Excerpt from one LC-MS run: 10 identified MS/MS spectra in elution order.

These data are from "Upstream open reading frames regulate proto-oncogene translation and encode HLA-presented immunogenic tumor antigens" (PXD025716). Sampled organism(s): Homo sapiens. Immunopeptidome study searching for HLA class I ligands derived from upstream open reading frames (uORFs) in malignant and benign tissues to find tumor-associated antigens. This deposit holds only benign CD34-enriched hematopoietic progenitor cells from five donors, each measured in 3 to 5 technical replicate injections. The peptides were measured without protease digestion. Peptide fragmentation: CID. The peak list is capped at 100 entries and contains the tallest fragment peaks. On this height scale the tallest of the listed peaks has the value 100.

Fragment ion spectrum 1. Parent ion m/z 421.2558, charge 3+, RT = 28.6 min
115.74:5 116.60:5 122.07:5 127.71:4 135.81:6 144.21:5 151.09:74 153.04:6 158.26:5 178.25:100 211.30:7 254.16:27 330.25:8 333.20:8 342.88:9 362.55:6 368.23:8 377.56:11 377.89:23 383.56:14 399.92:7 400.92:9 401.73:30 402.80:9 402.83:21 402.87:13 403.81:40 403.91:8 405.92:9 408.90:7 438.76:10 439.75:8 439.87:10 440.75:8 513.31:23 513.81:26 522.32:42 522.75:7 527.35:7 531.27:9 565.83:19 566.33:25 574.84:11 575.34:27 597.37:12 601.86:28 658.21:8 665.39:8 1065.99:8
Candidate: RPKPWHKLSL - near certain, 99%
Mods: none | Mass error: +0.0 ppm | Share of listed intensity explained: 29% | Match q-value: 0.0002
Marked peaks: 597.37 -> y5, 440.75 -> y7²⁺, 254.16 -> b2, 665.39 -> b5, 333.20 -> b5²⁺, 401.73 -> b6²⁺, 522.32 -> b8²⁺, 565.83 -> b9²⁺, 513.31 -> b8-H2O²⁺, 513.81 -> b8-NH3²⁺, 566.33 -> b9²⁺+i

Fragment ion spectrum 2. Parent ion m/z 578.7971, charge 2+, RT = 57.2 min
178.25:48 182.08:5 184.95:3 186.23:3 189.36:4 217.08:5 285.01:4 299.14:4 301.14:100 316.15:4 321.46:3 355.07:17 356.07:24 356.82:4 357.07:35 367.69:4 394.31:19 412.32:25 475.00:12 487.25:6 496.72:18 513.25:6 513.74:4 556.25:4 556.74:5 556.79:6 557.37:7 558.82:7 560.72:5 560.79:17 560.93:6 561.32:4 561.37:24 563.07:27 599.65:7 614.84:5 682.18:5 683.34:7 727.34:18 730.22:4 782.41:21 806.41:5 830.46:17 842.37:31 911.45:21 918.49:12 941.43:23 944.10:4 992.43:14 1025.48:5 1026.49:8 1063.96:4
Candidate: YYKDIVENI - very likely, 90%
Mods: none | Mass error: -1.3 ppm | Share of listed intensity explained: 12% | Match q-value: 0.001 | Protein match: Lamina-associated polypeptide 2, isoform alpha (TMPO, P42166)
Marked peaks: 830.46 -> y7, 683.34 -> b5, 782.41 -> b6, 911.45 -> b7, 1025.48 -> b8, 513.25 -> b8²⁺, 299.14 -> a2
Probably co-isolated: SEVDFEERF (2+, m/z 579.26): 217.08 -> b2, 316.15 -> b3, 727.34 -> y5, 842.37 -> y6, 941.43 -> y7, 992.43 -> b8

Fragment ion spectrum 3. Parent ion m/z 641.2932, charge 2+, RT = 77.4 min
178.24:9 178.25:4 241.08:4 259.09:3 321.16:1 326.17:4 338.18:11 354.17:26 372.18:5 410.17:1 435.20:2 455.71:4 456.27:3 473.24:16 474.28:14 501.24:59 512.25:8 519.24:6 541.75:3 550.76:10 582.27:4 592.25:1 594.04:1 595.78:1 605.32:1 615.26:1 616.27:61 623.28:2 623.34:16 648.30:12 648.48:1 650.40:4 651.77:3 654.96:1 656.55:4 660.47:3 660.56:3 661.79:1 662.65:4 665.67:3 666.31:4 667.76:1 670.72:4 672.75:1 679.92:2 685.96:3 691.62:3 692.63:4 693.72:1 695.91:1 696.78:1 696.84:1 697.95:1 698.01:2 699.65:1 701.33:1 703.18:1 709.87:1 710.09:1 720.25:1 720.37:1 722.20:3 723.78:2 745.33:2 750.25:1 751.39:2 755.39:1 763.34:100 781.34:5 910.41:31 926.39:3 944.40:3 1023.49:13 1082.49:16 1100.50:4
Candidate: EELFFDYRY - near certain, 99%
Mods: none | Mass error: +0.4 ppm | Share of listed intensity explained: 63% | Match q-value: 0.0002
Marked peaks: 338.18 -> y2, 616.27 -> y4, 763.34 -> y5, 910.41 -> y6, 455.71 -> y6²⁺, 1023.49 -> y7, 512.25 -> y7²⁺, 259.09 -> b2, 372.18 -> b3, 519.24 -> b4, 666.31 -> b5, 781.34 -> b6, 944.40 -> b7, 1100.50 -> b8, 550.76 -> b8²⁺, 321.16 -> y2-NH3, 745.33 -> y5-H2O, 241.08 -> b2-H2O, 354.17 -> b3-H2O, 648.30 -> b5-H2O, 926.39 -> b7-H2O, 1082.49 -> b8-H2O, 541.75 -> b8-H2O²⁺, 410.17 -> FFD internal, 435.20 -> DYR internal, 582.27 -> FDYR internal

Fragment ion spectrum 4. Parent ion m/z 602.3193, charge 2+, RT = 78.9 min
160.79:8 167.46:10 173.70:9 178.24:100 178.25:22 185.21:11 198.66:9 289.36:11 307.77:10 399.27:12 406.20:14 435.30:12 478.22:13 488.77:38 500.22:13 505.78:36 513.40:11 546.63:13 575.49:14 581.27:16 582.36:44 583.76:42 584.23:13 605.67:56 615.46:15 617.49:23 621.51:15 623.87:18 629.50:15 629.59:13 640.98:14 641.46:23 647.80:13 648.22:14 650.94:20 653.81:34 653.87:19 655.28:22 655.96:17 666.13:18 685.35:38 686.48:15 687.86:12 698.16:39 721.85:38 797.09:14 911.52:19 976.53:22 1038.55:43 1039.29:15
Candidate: YELLYEKVF - very likely, 90%
Mods: none | Mass error: +1.4 ppm | Share of listed intensity explained: 10% | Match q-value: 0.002 | Protein match: OTU domain-containing protein 4 (OTUD4, Q01804)
Marked peaks: 685.35 -> y5, 911.52 -> y7, 406.20 -> b3, 1038.55 -> b8

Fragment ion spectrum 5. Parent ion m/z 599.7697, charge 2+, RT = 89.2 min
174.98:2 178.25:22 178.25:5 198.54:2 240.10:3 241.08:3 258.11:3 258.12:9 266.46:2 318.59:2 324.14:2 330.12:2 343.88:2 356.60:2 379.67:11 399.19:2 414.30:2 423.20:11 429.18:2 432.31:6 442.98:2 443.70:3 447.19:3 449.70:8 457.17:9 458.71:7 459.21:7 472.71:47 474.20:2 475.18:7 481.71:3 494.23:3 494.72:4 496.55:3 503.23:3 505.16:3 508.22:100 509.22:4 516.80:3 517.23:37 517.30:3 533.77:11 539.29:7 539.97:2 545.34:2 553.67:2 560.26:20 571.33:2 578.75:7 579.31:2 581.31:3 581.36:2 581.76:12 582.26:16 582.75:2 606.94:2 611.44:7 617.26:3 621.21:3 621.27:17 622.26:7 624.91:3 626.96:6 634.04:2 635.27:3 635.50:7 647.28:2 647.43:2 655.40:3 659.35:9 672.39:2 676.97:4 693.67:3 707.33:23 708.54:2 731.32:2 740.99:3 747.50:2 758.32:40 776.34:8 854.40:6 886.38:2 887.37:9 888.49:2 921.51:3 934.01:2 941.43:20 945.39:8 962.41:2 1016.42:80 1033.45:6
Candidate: QESFFHWAF - near certain, 99%
Mods: none | Mass error: +0.4 ppm | Share of listed intensity explained: 64% | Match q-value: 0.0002 | Protein match: Xaa-Pro dipeptidase (PEPD, P12955)
Marked peaks: 423.20 -> y3, 560.26 -> y4, 707.33 -> y5, 854.40 -> y6, 941.43 -> y7, 258.11 -> b2, 776.34 -> b6, 962.41 -> b7, 481.71 -> b7²⁺, 1033.45 -> b8, 517.23 -> b8²⁺, 240.10 -> b2-H2O, 241.08 -> b2-NH3, 474.20 -> b4-H2O, 475.18 -> b4-NH3, 621.27 -> b5-H2O, 622.26 -> b5-NH3, 758.32 -> b6-H2O, 379.67 -> b6-H2O²⁺, 945.39 -> b7-NH3, 472.71 -> b7-H2O²⁺, 1016.42 -> b8-NH3, 508.22 -> b8-H2O²⁺, 258.12 -> WA internal, 324.14 -> HW internal

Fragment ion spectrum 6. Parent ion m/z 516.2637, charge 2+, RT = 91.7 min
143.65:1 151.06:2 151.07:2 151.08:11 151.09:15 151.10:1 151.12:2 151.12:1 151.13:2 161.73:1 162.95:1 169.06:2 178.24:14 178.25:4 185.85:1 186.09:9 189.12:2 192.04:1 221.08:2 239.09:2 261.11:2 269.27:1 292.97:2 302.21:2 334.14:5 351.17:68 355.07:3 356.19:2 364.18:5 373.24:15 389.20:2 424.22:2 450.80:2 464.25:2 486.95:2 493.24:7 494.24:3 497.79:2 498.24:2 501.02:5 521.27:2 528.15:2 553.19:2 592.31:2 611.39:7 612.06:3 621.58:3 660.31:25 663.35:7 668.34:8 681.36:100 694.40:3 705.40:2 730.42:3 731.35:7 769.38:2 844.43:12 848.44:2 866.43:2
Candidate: VYTFGLGQF - near certain, 99%
Mods: none | Mass error: +0.5 ppm | Share of listed intensity explained: 55% | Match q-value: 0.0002 | Protein match: X-linked retinitis pigmentosa GTPase regulator (RPGR, Q92834)
Marked peaks: 351.17 -> y3, 464.25 -> y4, 521.27 -> y5, 668.34 -> y6, 769.38 -> y7, 364.18 -> b3, 681.36 -> b6, 866.43 -> b8, 334.14 -> y3-NH3, 493.24 -> b4-H2O, 663.35 -> b6-H2O, 848.44 -> b8-H2O, 186.09 -> GQ internal, 356.19 -> GLGQ internal

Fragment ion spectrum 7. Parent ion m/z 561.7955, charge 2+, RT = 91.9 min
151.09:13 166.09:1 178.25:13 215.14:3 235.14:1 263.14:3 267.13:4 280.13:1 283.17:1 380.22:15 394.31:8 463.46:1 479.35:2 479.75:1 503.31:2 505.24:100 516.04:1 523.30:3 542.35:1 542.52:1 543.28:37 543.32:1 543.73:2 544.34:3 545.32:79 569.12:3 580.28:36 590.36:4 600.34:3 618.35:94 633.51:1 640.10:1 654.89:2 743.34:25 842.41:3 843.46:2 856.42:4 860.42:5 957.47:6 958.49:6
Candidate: IYLDLPQNF - very likely, 90%
Mods: none | Mass error: +0.7 ppm | Share of listed intensity explained: 42% | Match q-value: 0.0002 | Protein match: E3 ubiquitin-protein ligase RNF14 (RNF14, Q9UBS8)
Marked peaks: 166.09 -> y1, 280.13 -> y2, 505.24 -> y4, 618.35 -> b5, 843.46 -> b7, 600.34 -> b5-H2O, 590.36 -> a5
Probably co-isolated: VYPGYYLTF (2+, m/z 561.78): 263.14 -> b2, 267.13 -> y2, 380.22 -> y3, 543.28 -> y4, 580.28 -> b5, 743.34 -> b6, 856.42 -> b7, 860.42 -> y7, 957.47 -> b8

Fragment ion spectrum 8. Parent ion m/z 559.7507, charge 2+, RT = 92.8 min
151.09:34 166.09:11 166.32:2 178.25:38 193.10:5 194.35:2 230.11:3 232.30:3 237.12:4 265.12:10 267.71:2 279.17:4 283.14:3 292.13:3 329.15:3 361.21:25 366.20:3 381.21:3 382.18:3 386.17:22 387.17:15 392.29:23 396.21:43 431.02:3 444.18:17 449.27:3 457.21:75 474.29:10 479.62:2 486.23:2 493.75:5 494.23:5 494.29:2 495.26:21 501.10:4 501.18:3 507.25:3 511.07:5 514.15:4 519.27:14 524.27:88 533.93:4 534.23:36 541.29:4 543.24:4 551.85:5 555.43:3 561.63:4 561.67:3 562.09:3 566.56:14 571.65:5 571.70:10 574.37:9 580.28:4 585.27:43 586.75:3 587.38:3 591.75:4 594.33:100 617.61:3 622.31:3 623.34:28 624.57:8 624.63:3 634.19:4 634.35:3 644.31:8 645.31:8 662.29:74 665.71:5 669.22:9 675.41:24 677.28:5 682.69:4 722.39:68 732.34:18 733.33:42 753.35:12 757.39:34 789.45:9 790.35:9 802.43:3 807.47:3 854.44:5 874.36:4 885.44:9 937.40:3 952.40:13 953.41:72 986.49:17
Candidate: AEWFQAGYF - near certain, 99%
Mods: none | Mass error: -0.0 ppm | Share of listed intensity explained: 33% | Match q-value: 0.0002
Marked peaks: 166.09 -> y1, 329.15 -> y2, 386.17 -> y3, 457.21 -> y4, 585.27 -> y5, 732.34 -> y6, 387.17 -> b3, 534.23 -> b4, 662.29 -> b5, 733.33 -> b6, 790.35 -> b7, 953.41 -> b8, 292.13 -> AGY internal
Probably co-isolated: FYALVQYTL (2+, m/z 559.30): 382.18 -> b3, 396.21 -> y3, 495.26 -> b4, 524.27 -> y4, 594.33 -> b5, 623.34 -> y5, 722.39 -> b6, 885.44 -> b7, 986.49 -> b8

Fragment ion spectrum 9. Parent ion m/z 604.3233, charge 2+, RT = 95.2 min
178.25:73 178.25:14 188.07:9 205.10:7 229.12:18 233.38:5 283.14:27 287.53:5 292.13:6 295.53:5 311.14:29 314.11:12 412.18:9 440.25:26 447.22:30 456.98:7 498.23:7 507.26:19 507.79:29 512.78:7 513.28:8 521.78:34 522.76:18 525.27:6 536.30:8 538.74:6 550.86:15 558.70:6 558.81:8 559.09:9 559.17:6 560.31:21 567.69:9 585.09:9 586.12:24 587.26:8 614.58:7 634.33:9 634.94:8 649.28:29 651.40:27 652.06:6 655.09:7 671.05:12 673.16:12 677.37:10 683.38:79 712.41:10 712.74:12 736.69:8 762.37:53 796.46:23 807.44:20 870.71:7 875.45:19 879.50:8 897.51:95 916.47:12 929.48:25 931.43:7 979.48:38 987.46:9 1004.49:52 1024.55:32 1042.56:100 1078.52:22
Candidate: FYTIFKELF - near certain, 99%
Mods: none | Mass error: -0.4 ppm | Share of listed intensity explained: 41% | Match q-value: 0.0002 | Protein match: Mitochondrial import inner membrane translocase subunit Tim21 (TIMM21, Q9BVV7)
Marked peaks: 536.30 -> y4, 683.38 -> y5, 796.46 -> y6, 897.51 -> y7, 311.14 -> b2, 412.18 -> b3, 525.27 -> b4, 929.48 -> b7, 1042.56 -> b8, 521.78 -> b8²⁺, 879.50 -> y7-H2O, 440.25 -> y7-H2O²⁺, 507.26 -> b4-H2O, 1024.55 -> b8-H2O, 512.78 -> b8-H2O²⁺, 283.14 -> a2, 513.28 -> b8-H2O²⁺+i

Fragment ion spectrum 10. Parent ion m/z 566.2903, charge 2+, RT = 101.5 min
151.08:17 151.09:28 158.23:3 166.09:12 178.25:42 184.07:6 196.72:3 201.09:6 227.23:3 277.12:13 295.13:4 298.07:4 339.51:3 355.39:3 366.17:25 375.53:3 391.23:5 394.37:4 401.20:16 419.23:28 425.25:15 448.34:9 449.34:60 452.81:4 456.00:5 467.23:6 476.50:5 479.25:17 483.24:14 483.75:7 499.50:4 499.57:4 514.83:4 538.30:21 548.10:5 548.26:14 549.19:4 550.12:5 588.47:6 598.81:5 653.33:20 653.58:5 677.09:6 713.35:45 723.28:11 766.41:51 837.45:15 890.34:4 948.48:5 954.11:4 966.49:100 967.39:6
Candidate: VYGVFSIAEF - near certain, 99%
Mods: none | Mass error: +1.1 ppm | Share of listed intensity explained: 52% | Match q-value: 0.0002 | Protein match: Receptor expression-enhancing protein 5 (REEP5, Q00765)
Marked peaks: 166.09 -> y1, 295.13 -> y2, 366.17 -> y3, 479.25 -> y4, 713.35 -> y6, 419.23 -> b4, 653.33 -> b6, 766.41 -> b7, 837.45 -> b8, 966.49 -> b9, 277.12 -> y2-H2O, 948.48 -> b9-H2O, 391.23 -> a4, 201.09 -> AE internal, 401.20 -> SIAE internal, 467.23 -> YGVF internal